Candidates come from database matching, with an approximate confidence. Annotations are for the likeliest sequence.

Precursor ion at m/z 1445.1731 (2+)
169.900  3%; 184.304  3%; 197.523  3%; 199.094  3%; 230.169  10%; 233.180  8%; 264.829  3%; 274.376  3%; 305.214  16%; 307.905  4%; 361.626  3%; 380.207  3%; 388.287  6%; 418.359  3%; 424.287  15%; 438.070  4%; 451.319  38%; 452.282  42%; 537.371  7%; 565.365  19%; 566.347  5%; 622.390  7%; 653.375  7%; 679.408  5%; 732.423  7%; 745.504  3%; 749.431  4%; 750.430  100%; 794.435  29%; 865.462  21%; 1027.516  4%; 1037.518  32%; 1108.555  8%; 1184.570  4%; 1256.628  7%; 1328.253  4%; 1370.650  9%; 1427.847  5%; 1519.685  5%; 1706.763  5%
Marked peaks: 451.319 (y1 +K[TMTpro]); 566.347 (y2 +D); 653.375 (y3 +S); 750.430 (y4 +P); 1184.570 (y8); 1519.685 (y11 +GYD); 452.282 (b1 +[TMTpro]-F); 565.365 (b2 +I); 622.390 (b3 +G); 679.408 (b4 +G); 794.435 (b5 +D); 1037.518 (b8 +AGD); 1108.555 (b9 +A); 1370.650 (b11 +FD); 732.423 (y4-18); 424.287 (a1); 537.371 (a2); 305.214 (whole tag)
Match: [TMTpro]-FIGGDAGDAFDGYDFGDDPSDK[TMTpro] (98%)
Modifications: a TMTpro tag on the N-terminus and a TMTpro tag on K22; Chemical formula: C116[13C]14H183N25[15N]4O45; Calculated monoisotopic mass: 2888.3274 Da; Share of listed intensity explained: 76%; Backbone bonds with an ion: 13 of 21; From protein: Fibrinogen gamma chain (Fgg, Q8VCM7); Protein positions: 306-327; Protein's organism: Mus musculus; Neutral mass: 2888.332 Da; Termini: one end was not made by the enzyme; Order not shown by the fragments: A6-D8, F10-D11, G12-D14, F15-D18

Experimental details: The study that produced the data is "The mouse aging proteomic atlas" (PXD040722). Material from Mus musculus was analysed. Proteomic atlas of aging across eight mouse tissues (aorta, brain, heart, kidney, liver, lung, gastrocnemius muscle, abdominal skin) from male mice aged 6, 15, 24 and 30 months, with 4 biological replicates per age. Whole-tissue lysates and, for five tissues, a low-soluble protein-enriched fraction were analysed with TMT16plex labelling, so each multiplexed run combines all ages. Digested with trypsin. Instrument used: Orbitrap Fusion Lumos.